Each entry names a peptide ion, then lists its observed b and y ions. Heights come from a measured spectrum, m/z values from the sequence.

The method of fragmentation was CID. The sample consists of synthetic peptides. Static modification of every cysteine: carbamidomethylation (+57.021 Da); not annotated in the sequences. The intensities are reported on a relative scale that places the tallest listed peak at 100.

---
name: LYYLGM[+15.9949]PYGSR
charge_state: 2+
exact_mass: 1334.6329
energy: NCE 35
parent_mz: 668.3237
peakList:
  277.155: 22  # b2
  319.172: 7  # y3
  440.218: 42  # b3
  482.236: 3  # y4
  530.250: 79  # y9^2
  553.302: 14  # b4
  579.289: 65  # y5
  610.324: 7  # b5
  611.782: 8  # y10^2
  726.324: 18  # y6
  757.359: 31  # b6
  783.345: 100  # y7
  896.429: 42  # y8
  1017.475: 6  # b8
  1059.493: 41  # y9
  1074.496: 1  # b9
  1161.529: 1  # b10

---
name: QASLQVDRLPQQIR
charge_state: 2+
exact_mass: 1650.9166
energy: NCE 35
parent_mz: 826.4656
peakList:
  288.203: 7  # y2
  400.219: 3  # b4
  416.262: 3  # y3
  455.783: 97  # y7^2
  513.296: 2  # y8^2
  528.278: 3  # b5
  544.320: 2  # y4
  554.809: 3  # b10^2
  562.830: 3  # y9^2
  618.838: 5  # b11^2
  627.346: 7  # b6
  641.373: 74  # y5
  682.868: 10  # b12^2
  726.918: 11  # y12^2
  739.410: 3  # b13^2
  742.373: 21  # b7
  754.457: 39  # y6
  762.436: 34  # y13^2
  898.474: 15  # b8
  910.558: 100  # y7
  1011.558: 26  # b9
  1025.585: 8  # y8
  1108.611: 15  # b10
  1124.653: 5  # y9
  1236.670: 11  # b11
  1364.728: 8  # b12
  1365.796: 3  # y11
  1477.812: 25  # b13
  1523.865: 2  # y13

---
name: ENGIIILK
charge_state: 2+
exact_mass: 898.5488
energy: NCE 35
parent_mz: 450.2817
peakList:
  147.113: 7  # y1
  244.093: 2  # b2
  260.197: 19  # y2
  328.739: 3  # y6^2
  373.281: 38  # y3
  385.760: 1  # y7^2
  414.198: 2  # b4
  486.365: 100  # y4
  599.449: 3  # y5
  640.366: 2  # b6
  656.471: 14  # y6
  753.451: 3  # b7
  770.513: 2  # y7

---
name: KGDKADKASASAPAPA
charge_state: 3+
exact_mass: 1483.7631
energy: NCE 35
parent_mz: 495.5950
peakList:
  187.108: 10  # y2
  565.794: 4  # b12^2
  614.320: 1  # b13^2
  649.839: 100  # b14^2